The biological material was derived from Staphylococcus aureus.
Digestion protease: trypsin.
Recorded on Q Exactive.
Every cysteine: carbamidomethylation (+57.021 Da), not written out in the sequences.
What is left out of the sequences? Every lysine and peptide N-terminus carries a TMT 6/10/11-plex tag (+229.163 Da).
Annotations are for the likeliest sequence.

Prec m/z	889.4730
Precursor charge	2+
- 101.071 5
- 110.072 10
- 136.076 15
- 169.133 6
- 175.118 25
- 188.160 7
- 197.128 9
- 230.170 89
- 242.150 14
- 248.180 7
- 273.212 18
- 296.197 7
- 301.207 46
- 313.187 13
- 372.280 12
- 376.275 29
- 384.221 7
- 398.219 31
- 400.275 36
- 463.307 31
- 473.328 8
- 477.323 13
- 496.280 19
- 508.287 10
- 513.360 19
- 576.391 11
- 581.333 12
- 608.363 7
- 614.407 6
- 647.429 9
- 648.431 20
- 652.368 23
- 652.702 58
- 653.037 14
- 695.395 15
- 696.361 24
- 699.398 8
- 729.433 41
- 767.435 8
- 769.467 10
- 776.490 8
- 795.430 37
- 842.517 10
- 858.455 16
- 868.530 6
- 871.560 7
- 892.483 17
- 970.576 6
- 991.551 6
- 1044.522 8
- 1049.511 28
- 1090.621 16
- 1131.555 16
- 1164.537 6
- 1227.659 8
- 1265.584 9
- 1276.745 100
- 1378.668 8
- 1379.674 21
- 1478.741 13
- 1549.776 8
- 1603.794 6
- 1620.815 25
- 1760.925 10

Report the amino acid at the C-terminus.
R, that is, arginine.

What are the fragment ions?
175.12 -> y1+ +R, 1049.51 -> y9+, 1164.54 -> y10+ +D, 1265.58 -> y11+ +T, 1378.67 -> y12+ +L, 301.21 -> b1+ +A, 400.28 -> b2+ +V, 513.36 -> b3+ +L, 614.41 -> b4+ +T, 729.43 -> b5+ +D, 842.52 -> b6+ +I, 970.58 -> b7+ +Q, 273.21 -> a1+, 372.28 -> a2+, 101.07 -> immonium Q, 230.17 -> tag ion

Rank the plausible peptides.
  AVLTDIQNGNFSNR - near certain

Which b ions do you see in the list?
b1, b2, b3, b4, b5, b6 and b7.

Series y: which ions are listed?
y1, y9, y10, y11 and y12.